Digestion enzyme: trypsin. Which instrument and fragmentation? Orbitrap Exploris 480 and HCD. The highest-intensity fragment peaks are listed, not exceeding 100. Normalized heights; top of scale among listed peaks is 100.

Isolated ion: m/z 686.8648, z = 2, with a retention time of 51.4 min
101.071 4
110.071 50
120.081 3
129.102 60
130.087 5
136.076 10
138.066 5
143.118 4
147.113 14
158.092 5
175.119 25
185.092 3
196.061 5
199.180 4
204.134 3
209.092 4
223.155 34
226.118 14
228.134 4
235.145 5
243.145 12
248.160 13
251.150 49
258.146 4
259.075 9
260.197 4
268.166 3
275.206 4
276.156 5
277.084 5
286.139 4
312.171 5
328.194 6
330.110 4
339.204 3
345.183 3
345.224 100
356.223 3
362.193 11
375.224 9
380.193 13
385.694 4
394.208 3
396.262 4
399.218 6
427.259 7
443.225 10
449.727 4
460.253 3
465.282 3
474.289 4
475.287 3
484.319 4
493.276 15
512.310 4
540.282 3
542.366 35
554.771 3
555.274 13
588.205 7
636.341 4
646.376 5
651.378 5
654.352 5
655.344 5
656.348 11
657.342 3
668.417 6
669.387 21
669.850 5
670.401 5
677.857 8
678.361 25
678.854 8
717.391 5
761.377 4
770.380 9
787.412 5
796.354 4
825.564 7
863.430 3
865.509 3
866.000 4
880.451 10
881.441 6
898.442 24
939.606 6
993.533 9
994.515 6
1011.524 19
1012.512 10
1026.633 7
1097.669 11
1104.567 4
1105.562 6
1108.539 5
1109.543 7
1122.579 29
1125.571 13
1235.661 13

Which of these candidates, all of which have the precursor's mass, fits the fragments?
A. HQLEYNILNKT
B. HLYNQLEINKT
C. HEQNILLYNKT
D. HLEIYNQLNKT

Select D (HLEIYNQLNKT). How many b and y ions match? 8 for A, 9 for B, 4 for C and 16 for D.

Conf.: 99%
Assigned peaks: 110.071 is Imm-H; 251.150 is b(2); 223.155 is a(2); 1122.579 is y(9); 898.442 is b(7); 1011.524 is b(8); 493.276 is b(4); 1235.661 is y(10); 1125.571 is b(9); 248.160 is y(2); 380.193 is b(3); 136.076 is Imm-Y; 880.451 is y(7); 770.380 is b(6); 993.533 is y(8); 677.857 is prec-H2O 2+; 1105.562 is y(9)-NH3; 717.391 is y(6); 1108.539 is b(9)-NH3; 101.071 is Imm-Q; 1104.567 is y(9)-H2O; 385.694 is b(6) 2+; 449.727 is b(7) 2+; 554.771 is b(9)-NH3 2+; 465.282 is a(4); 863.430 is y(7)-NH3; 475.287 is y(4)